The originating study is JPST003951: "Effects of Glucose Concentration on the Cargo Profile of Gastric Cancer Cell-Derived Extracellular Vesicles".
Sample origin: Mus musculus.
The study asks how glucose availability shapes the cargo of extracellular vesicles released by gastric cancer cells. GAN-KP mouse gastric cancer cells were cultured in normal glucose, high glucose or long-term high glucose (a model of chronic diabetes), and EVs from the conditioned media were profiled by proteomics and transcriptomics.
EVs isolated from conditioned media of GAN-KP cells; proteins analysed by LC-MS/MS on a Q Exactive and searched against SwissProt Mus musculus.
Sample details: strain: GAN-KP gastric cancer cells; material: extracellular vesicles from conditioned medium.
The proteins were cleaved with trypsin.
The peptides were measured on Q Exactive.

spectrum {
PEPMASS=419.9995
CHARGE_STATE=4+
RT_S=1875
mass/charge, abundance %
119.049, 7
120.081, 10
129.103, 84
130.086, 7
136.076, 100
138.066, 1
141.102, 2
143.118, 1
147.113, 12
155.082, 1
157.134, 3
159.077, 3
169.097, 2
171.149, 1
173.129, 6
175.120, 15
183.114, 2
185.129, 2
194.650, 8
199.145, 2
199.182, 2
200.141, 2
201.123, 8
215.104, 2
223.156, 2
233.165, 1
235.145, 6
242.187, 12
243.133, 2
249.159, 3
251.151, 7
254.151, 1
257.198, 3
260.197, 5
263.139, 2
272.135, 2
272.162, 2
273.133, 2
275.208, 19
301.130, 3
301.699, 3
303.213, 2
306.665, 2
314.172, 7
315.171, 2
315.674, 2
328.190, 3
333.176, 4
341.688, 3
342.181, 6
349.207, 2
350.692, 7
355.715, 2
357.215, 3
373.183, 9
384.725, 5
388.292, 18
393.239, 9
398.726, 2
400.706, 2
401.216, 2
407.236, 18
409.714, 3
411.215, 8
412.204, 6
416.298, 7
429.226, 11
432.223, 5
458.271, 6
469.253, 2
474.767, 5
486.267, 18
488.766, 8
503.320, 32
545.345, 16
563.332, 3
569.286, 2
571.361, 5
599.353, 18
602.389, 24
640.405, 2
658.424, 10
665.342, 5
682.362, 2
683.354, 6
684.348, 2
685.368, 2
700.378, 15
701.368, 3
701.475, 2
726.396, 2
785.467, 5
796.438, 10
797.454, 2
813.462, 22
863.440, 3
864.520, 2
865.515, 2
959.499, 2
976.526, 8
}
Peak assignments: y1 +K at 147.113; y2 +K at 275.208; y3 +L at 388.292; y3^2+ at 194.650; y4 +D at 503.320; y5 +V at 602.389; y5^2+ at 301.699; y7 +YV at 864.520; b3 +KYH at 429.226; b5^2+ +IS at 315.171; b6 +A at 700.378; b6^2+ at 350.692; b7 +L at 813.462; b7^2+ at 407.236; b8 +Y at 976.526; b8^2+ at 488.766; y1-H2O at 129.103; y1-NH3 at 130.086; y2-H2O at 257.198; b3-H2O at 411.215; b5-NH3^2+ at 306.665; b6-H2O at 682.362; b6-NH3 at 683.354; b6-H2O^2+ at 341.688; b6-NH3^2+ at 342.181; b7-NH3 at 796.438; b7-NH3^2+ at 398.726; b8-NH3 at 959.499; a7 at 785.467; int. AL-CO at 157.134; int. SA at 159.077; int. VV-CO at 171.149; int. IS-CO at 173.129; int. IS-H2O at 183.114; int. AL at 185.129; int. VV at 199.145; int. IS at 201.123; int. VD at 215.104; int. HI-CO at 223.156; int. YV-CO at 235.145; int. LK at 242.187; int. HI at 251.151; int. ISA-H2O at 254.151; int. YV at 263.139; int. ISA at 272.162; int. YH-CO at 273.133; int. YH at 301.130; int. VVD at 314.172; int. DLK at 357.215; imm Y at 136.076
Call: KYHISALYVVDLKK (confidence 0.99)
Mods: none | Elemental formula: C80H129N19O20 | Theoretical neutral mass: 1675.9661 Da | Bond coverage: 10 of 13 | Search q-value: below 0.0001 | Measured neutral mass: 1675.969 Da | Residues whose order the peaks leave open: K1-H3, I4-S5